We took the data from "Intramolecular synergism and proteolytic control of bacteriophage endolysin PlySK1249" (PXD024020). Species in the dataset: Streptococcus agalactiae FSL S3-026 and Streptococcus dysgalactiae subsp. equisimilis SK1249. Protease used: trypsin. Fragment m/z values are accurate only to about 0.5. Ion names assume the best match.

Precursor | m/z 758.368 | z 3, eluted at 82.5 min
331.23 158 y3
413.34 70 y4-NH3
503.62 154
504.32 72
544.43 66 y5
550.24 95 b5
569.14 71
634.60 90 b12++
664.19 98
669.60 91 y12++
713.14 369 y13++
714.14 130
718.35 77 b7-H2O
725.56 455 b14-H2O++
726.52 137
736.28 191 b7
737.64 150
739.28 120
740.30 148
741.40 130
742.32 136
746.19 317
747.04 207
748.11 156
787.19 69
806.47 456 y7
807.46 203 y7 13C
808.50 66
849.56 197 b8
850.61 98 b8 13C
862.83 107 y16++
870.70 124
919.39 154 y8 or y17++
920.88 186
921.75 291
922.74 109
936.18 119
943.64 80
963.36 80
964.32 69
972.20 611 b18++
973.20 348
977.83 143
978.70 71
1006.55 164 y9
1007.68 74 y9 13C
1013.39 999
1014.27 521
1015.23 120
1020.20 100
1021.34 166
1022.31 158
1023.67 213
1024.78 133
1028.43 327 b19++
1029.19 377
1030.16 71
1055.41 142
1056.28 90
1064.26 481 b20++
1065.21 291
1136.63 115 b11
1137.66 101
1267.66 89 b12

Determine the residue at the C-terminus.
It is lysine (K).

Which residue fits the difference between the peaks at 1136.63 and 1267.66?
Observed 131.03, residue mass 131.04, matched to methionine (M).

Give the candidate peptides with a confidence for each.
YGDTLSVISEAMSIDM[Oxidation]NVLAK, probable, 90%

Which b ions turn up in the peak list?
b5, b7, b8, b11, b12, b18, b19 and b20.

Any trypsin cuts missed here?
There are none.

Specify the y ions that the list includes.
y3, y5, y7, y9, y12, y13 and y16.